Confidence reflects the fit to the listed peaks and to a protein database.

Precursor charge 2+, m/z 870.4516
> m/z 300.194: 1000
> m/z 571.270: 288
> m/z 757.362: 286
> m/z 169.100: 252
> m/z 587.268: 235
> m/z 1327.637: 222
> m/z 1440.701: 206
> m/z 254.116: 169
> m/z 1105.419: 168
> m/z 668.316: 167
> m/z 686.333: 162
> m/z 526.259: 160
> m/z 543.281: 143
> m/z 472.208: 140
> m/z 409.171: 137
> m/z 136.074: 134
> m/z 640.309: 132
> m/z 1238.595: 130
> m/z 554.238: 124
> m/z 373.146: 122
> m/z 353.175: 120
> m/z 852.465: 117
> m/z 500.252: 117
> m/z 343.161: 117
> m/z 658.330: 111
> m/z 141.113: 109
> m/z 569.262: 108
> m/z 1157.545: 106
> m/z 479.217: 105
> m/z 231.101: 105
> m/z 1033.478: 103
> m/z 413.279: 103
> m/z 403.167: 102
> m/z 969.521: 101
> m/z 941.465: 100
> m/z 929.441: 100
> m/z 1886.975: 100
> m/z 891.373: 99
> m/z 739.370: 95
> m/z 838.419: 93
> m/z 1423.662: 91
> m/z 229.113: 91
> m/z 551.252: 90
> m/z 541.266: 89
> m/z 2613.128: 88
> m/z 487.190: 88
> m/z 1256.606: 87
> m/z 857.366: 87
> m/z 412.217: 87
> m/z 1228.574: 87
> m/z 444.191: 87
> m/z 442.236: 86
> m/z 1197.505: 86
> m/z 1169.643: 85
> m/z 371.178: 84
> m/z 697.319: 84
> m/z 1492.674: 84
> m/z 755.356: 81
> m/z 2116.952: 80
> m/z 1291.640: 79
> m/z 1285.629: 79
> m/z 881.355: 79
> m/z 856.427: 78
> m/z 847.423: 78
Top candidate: VEENVPSSVTDVALPAL (secure, 99%)
Formula: C76H126N18O28 | Precursor mass error: -5.9 ppm | Matched intensity: 39% | Bonds covered: 9 of 16 | Protein match: Transmembrane protein 87A (TMEM87A, Q8NBN3) | Species: Homo sapiens | Neutral mass: 1738.889 Da
Peak labels: 300.194 [y3] | 571.270 [b5] | 587.268 [int PSSVTD] | 1327.637 [b13] | 1440.701 [b14] | 668.316 [b6] | 543.281 [a5] | 472.208 [b4] | 1238.595 [b12-H2O] | 554.238 [b5-NH3] | 343.161 [int ENV] | 1157.545 [b11] | 413.279 [y4] | 941.465 [b9] | 1256.606 [b12] | 1169.643 [y12] | 755.356 [b7]

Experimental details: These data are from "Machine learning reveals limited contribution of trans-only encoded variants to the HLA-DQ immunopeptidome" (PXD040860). The biological source of the sample is Homo sapiens. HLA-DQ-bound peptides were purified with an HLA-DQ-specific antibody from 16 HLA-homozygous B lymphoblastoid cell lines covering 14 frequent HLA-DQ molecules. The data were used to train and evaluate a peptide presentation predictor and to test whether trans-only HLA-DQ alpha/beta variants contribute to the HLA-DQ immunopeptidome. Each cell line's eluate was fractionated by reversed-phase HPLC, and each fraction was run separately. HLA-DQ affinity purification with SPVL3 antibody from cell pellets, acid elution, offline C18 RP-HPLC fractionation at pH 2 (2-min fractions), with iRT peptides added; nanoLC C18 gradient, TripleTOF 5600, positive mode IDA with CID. Conditions of this sample: run type: fraction series; strain: IHW09093; material: HLA-homozygous B lymphoblastoid cells; medium: RPMI with 15% fetal bovine serum and sodium pyruvate; extract: HLA-DQ-bound peptides (SPVL3 antibody affinity eluate); fraction: RP-HPLC fraction 24. Digestion protocol: none (no protease). What were the spectra measured on? TripleTOF 5600.